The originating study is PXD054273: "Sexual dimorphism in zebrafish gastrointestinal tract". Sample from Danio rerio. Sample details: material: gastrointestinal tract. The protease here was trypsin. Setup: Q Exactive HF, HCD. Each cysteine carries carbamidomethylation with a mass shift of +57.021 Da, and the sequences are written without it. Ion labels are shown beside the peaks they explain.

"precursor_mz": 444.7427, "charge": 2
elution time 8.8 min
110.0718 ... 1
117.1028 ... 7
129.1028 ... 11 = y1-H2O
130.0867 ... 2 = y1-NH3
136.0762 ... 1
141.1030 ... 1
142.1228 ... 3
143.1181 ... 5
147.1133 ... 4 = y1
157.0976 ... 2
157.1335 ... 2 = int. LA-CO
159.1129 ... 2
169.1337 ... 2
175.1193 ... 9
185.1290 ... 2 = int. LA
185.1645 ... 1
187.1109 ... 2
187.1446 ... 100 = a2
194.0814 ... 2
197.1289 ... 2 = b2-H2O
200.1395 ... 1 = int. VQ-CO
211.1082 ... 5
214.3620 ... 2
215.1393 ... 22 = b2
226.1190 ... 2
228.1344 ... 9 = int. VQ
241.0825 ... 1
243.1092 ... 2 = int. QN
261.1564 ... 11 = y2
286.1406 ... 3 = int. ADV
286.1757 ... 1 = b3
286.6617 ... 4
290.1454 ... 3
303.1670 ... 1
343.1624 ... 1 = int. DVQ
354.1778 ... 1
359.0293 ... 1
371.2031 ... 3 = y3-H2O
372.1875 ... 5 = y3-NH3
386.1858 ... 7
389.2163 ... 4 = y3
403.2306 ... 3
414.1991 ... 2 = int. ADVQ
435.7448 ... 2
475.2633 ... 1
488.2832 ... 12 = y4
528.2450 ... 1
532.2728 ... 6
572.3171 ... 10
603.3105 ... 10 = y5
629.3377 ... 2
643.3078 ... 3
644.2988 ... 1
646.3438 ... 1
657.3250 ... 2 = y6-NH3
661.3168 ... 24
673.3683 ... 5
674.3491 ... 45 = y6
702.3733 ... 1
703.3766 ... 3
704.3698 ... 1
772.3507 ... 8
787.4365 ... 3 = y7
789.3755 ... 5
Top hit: TLADVQNK (confidence 0.99)
PTMs: none
Precursor error: -0.4 ppm
Share of listed intensity explained: 64%
Cleavages seen: 7 of 7
From protein: Peroxisomal membrane protein 2 (pxmp2, Q66HU7)
Position in protein: 135-142
Observed mass: 887.471 Da
Residues whose order the peaks leave open: none